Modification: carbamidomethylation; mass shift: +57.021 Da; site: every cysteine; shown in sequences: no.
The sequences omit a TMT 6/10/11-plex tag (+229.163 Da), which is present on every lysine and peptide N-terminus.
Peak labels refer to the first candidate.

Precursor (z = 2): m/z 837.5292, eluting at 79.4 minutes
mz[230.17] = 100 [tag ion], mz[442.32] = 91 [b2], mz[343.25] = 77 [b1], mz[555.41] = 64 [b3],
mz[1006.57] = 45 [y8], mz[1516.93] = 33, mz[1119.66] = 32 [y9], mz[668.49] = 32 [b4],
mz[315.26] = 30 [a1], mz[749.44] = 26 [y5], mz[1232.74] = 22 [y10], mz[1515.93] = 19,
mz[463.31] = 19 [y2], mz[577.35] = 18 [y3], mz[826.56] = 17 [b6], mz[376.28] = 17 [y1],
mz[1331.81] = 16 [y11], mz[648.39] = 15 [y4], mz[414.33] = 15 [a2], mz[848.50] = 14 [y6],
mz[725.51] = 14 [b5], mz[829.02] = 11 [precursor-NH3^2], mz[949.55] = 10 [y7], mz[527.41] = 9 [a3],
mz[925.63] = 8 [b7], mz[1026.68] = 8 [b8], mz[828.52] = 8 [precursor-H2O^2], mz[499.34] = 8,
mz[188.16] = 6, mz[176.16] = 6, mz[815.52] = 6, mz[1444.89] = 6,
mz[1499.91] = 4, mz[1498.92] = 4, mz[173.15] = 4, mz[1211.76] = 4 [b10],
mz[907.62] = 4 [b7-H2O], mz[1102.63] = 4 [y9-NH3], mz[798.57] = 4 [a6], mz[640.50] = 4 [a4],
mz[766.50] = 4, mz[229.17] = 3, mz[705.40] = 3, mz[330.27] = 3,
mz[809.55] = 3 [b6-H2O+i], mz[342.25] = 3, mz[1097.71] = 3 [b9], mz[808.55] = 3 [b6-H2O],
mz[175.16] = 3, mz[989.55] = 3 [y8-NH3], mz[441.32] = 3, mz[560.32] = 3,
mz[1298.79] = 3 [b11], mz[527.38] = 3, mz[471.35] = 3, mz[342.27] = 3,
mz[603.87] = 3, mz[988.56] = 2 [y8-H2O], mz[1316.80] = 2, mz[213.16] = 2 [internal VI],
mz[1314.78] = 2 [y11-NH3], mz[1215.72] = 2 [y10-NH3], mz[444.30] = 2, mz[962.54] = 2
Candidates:
1) LVILGTVTANSK | 0.99
Modified residues: only the fixed ones
Calculated mass: 1673.0493 Da
Precursor mass error: -3.3 ppm
Explained intensity: 85%
Bonds covered: 11 of 11
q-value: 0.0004
Measured neutral mass: 1673.044 Da
Residues the ladder does not order: none

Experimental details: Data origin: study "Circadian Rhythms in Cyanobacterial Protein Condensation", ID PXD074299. The material is from Synechococcus elongatus PCC 7942 = FACHB-805. Experimental condition: strain: PCC 7942; time: dusk; extract: soluble supernatant fraction. The proteins underwent trypsin digestion. The peptide ions were fragmented by HCD; the mass spectrometer was Orbitrap Fusion Lumos.